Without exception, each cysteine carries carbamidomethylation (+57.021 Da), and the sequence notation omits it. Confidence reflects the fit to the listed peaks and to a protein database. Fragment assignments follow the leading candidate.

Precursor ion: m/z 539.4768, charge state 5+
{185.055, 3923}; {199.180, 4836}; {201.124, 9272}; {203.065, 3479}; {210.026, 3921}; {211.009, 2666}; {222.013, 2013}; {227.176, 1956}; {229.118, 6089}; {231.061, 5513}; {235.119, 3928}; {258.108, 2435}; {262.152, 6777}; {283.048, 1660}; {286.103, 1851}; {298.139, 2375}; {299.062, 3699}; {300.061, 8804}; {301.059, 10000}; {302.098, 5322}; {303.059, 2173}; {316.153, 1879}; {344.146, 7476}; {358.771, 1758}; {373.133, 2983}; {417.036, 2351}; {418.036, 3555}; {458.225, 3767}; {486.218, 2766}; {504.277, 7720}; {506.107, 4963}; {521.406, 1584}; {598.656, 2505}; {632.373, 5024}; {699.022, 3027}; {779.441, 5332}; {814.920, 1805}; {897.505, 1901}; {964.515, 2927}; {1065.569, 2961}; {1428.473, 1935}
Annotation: 258.108 -> b3, 262.152 -> y2, 302.098 -> int. ADD, 344.146 -> int. DDL, 373.133 -> b4, 458.225 -> a5, 486.218 -> b5, 504.277 -> y4, 632.373 -> y5, 699.022 -> y18^3, 779.441 -> y6, 964.515 -> y8, 1065.569 -> y9
Leading candidate: AADDLLDSTPHEHLLTNAFKLESR (prob. 0.90)
Modifications: none | Formula: C117H185N33O40 | Calculated mass: 2692.3457 Da | Precursor error: +0.7 ppm | Matched intensity: 36% | Bonds covered: 10 of 23 | Organism: Leishmania tarentolae | Order taken from the database: A1-D3, D7-L15, N17-A18, L21-E22, S23-R24

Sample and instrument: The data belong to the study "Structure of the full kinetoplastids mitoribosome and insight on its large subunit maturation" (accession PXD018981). The study's record names Leishmania tarentolae and Trypanosoma cruzi cruzi. The sample was digested using trypsin. These spectra were measured on Q Exactive.